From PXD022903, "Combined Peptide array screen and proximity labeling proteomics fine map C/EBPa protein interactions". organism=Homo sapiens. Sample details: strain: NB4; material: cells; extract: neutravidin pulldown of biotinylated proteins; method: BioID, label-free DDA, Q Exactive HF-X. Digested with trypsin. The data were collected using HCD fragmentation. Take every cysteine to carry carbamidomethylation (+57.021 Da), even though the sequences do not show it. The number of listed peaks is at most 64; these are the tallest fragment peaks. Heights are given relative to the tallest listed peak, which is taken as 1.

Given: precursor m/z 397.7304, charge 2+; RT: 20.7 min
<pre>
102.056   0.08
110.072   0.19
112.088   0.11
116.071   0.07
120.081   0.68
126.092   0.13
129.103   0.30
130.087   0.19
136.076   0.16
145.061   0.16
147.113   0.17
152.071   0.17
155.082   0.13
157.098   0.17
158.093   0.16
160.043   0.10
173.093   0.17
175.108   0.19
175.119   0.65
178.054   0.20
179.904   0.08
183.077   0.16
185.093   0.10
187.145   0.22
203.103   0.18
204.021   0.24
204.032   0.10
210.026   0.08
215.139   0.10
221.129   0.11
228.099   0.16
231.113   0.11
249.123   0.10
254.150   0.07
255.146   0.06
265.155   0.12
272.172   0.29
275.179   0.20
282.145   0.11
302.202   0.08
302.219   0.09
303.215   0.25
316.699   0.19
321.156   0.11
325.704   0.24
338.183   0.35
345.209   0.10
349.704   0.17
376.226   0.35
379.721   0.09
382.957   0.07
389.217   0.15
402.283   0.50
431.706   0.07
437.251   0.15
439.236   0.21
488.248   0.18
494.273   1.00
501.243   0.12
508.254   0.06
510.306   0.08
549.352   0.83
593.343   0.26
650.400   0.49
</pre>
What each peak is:
175.119	y1 +R
338.183	y2 +Y
437.251	y3 +V
494.273	y4 +G
173.093	b2 +TA
158.093	y1-NH3
321.156	y2-NH3
155.082	b2-H2O
389.217	precursor-NH3(2+)
112.088	imm(R-NH3)
136.076	imm(Y)
Ranking:
1. TAKGVYR, 0.98
Error: +2.0 ppm | Bonds covered: 5 of 6 | Protein: KH domain-containing, RNA-binding, signal transduction-associated protein 3 (KHDRBS3, O75525) | Order not shown by the fragments: T1-A2